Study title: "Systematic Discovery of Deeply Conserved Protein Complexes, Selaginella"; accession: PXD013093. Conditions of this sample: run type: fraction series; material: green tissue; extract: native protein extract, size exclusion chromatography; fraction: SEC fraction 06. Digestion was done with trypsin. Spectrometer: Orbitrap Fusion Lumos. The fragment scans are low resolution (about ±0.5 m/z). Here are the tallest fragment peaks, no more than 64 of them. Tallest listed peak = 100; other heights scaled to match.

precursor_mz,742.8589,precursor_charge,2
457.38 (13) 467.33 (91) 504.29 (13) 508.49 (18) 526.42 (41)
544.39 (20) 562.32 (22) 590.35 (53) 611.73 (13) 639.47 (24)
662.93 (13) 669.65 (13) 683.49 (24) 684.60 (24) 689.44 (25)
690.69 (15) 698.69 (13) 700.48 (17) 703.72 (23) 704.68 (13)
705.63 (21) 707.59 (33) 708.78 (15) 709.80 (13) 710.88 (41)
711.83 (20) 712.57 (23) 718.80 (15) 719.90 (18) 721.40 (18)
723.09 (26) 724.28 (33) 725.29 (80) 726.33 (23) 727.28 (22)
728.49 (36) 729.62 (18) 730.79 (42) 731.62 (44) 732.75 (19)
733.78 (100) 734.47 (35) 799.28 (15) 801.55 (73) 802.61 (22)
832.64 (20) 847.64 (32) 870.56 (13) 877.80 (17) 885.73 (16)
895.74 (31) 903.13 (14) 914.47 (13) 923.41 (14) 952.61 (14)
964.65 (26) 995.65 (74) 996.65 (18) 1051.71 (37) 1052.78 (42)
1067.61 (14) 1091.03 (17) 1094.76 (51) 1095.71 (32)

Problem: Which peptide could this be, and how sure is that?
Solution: GM[Oxidation]SVVYELGDAATR
Estimated probability: 99%

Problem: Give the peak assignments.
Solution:
590.35  y6
703.72  y7
704.68  y7 isotope
733.78  p-H2O++
832.64  y8
895.74  b8
952.61  b9
995.65  y9
996.65  y9 isotope
1067.61  b10
1094.76  y10
1095.71  y10 isotope